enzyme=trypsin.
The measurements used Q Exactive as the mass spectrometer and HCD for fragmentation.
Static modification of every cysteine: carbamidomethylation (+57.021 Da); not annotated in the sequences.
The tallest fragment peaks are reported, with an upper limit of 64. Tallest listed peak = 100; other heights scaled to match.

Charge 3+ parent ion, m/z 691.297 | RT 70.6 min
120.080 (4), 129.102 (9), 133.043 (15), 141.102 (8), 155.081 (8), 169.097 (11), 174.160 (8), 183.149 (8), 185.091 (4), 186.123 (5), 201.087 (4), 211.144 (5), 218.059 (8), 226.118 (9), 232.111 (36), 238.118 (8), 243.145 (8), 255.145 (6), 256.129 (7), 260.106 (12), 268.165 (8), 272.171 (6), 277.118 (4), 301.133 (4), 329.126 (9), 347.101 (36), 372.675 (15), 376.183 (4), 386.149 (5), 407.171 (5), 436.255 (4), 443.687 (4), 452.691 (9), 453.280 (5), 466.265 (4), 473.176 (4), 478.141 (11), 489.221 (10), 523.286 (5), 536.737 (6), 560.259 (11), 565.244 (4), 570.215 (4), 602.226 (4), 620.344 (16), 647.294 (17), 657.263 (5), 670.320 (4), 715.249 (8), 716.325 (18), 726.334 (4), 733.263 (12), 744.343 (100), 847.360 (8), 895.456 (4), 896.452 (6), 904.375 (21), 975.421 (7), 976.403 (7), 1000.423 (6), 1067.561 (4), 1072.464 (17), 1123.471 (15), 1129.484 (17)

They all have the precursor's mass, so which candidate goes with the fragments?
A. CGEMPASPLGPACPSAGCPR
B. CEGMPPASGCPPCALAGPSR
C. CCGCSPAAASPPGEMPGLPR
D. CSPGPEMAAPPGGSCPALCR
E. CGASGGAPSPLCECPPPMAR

Candidate A.

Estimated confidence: 0.99
Marked peaks:
y2 272.171
y4 489.221
y5 560.259
y6 647.294
y7 744.343
y7^2+ 372.675
y8 904.375
y8^2+ 452.691
y9 975.421
y10 1072.464
y10^2+ 536.737
y11 1129.484
y11^2+ 565.244
y13^2+ 670.320
b2 218.059
b3 347.101
b4 478.141
b7 733.263
b10 1000.423
y2-NH3 255.145
y7-H2O 726.334
y8-H2O^2+ 443.687
b7-H2O 715.249
a1 133.043
internal-PA-CO 141.102
internal-GP 155.081
internal-PA 169.097
internal-PL-CO 183.149
internal-SP 185.091
internal-PL 211.144
internal-GPA 226.118
internal-PAS-H2O 238.118
internal-PAS 256.129
internal-PLG 268.165
internal-PAC 329.126
internal-GPAC 386.149
internal-PLGPA 436.255
internal-PASPL 466.265
internal-PASPLG 523.286